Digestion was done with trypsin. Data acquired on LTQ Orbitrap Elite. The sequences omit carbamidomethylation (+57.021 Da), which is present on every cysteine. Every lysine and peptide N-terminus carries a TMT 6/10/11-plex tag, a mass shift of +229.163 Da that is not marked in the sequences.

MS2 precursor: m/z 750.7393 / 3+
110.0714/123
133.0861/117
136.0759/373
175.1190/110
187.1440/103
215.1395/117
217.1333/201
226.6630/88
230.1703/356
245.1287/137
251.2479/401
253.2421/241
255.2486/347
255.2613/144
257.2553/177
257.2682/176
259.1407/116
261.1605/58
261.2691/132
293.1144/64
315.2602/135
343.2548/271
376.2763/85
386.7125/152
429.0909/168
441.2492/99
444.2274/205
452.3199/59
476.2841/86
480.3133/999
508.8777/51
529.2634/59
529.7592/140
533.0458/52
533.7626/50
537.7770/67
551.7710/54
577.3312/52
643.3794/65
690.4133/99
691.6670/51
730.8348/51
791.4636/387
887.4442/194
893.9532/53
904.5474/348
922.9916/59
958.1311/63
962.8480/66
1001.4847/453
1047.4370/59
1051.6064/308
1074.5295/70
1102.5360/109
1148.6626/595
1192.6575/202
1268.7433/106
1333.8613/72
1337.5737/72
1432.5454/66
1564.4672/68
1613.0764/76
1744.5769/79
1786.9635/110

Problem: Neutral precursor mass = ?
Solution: M = (m/z − 1.00728) × 3 = 2249.196 Da.

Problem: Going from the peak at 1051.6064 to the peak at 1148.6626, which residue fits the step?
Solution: A difference of 97.0562 is observed; it matches proline (P), residue mass 97.0528.

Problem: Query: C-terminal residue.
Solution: Arginine, written R.

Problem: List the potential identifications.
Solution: IHYEN(+0.98)NTPFLTITSITR
Est. probability: 99%

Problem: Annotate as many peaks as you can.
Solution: 175.1190 y(1) +R, 476.2841 y(4) +SIT, 577.3312 y(5) +T, 690.4133 y(6) +I, 791.4636 y(7) +T, 904.5474 y(8) +L, 1051.6064 y(9) +F, 1148.6626 y(10) +P, 343.2548 b(1) +I, 480.3133 b(2) +H, 643.3794 b(3) +Y, 386.7125 b(4)(2+) +E, 887.4442 b(5) +N(+0.98), 444.2274 b(5)(2+), 1001.4847 b(6) +N, 1102.5360 b(7) +T, 551.7710 b(7)(2+), 259.1407 y(2)-NH3, 315.2602 a(1), 452.3199 a(2), 187.1440 int(LT-CO), 215.1395 int(LT), 217.1333 int(PF-CO), 245.1287 int(PF), 261.1605 int(FL), 293.1144 int(YE), 110.0714 H immonium, 136.0759 Y immonium, 230.1703 whole tag

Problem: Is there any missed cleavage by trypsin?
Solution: No missed sites.